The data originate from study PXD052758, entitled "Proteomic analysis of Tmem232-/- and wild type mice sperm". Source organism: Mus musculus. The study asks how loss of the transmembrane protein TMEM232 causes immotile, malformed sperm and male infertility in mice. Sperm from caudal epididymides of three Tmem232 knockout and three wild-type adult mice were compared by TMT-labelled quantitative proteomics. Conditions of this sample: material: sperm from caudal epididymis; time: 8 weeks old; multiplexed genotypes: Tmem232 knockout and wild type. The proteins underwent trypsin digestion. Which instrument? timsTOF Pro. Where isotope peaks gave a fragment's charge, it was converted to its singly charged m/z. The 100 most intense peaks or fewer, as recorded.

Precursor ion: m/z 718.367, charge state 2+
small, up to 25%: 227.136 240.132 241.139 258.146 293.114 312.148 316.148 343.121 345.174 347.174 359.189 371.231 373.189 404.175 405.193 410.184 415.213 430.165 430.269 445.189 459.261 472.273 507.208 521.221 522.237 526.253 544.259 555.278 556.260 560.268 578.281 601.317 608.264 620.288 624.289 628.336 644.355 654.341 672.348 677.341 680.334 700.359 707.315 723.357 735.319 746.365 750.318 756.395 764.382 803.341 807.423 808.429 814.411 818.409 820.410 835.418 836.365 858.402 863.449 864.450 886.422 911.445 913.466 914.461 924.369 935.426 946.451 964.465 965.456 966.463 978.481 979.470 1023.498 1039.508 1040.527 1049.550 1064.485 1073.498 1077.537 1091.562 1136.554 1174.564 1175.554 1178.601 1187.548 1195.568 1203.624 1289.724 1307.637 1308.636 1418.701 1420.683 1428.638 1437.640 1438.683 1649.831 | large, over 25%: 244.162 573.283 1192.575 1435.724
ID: KESLDVYELDPK
How sure: 0.99
Other candidates: none
Explained intensity: 63%
Backbone bonds with an ion: 10 of 11
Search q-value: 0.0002
From protein: Acid ceramidase (Asah1, Q9WV54)
Position in protein: 298-309
Organism: Mus musculus
Precursor neutral mass: 1434.719 Da
Order not shown by the fragments: P11-K12
Peak identities: [(227.14, "y2-NH3"), (240.13, "b2-H2O"), (244.16, "y2"), (258.15, "b2"), (293.11, "int YE"), (316.15, "int SLD"), (345.17, "b3"), (359.19, "y3"), (445.19, "int ESLD"), (472.27, "y4"), (507.21, "int DVYE"), (521.22, "int YELD"), (555.28, "b5-H2O"), (556.26, "b5-NH3"), (573.28, "b5"), (601.32, "y5"), (644.36, "a6"), (654.34, "b6-H2O"), (672.35, "b6"), (746.37, "y6-H2O"), (764.38, "y6"), (807.42, "a7"), (818.41, "b7-NH3"), (835.42, "b7"), (863.45, "y7"), (946.45, "b8-H2O"), (964.47, "b8"), (978.48, "y8"), (1049.55, "a9"), (1077.54, "b9"), (1091.56, "y9"), (1174.56, "b10-H2O"), (1178.60, "y10"), (1192.58, "b10"), (1307.64, "y11"), (1308.64, "y11 M+1"), (1435.72, "precursor")]